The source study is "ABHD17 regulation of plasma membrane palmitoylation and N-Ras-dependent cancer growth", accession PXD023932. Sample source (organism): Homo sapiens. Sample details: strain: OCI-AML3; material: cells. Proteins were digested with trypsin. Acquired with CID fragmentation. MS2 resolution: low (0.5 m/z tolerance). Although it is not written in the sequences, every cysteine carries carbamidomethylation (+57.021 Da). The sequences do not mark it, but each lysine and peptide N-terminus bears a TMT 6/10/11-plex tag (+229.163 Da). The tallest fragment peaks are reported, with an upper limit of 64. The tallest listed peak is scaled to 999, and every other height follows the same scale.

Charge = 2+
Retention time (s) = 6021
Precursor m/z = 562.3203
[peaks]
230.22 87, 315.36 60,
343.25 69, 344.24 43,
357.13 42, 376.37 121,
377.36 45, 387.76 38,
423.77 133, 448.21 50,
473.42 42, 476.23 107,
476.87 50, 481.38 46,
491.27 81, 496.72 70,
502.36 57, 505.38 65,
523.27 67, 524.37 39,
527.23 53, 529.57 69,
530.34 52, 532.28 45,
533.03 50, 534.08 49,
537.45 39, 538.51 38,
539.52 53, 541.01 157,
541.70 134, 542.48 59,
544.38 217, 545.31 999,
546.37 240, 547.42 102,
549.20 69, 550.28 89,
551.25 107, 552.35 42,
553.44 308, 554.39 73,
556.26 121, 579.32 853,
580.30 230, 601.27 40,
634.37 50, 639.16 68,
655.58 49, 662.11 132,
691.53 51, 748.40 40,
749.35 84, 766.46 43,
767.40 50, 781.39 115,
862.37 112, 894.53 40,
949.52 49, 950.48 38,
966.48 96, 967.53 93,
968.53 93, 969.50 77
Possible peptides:
#1 ISDFGLSR (prob. 90%)
Modifications: only the fixed ones
Elemental formula: C47[13C]4H83N12[15N]O15
Calculated monoisotopic mass: 1122.6236 Da
Explained intensity: 46%
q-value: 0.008
Protein match: Proto-oncogene tyrosine-protein kinase receptor Ret (RET, P07949)
Position in protein: 890-897
Species: Homo sapiens
Interpreted peaks: {"b1": 343.25, "y3-H2O": 357.13, "b3-H2O": 527.23, "b3": 545.31, "b3 M+1": 546.37, "prec-H2O^2": 553.44, "y5": 579.32, "y5 M+1": 580.30, "b5": 749.35, "y7": 781.39, "b6": 862.37, "b7": 949.52, "b7 M+1": 950.48}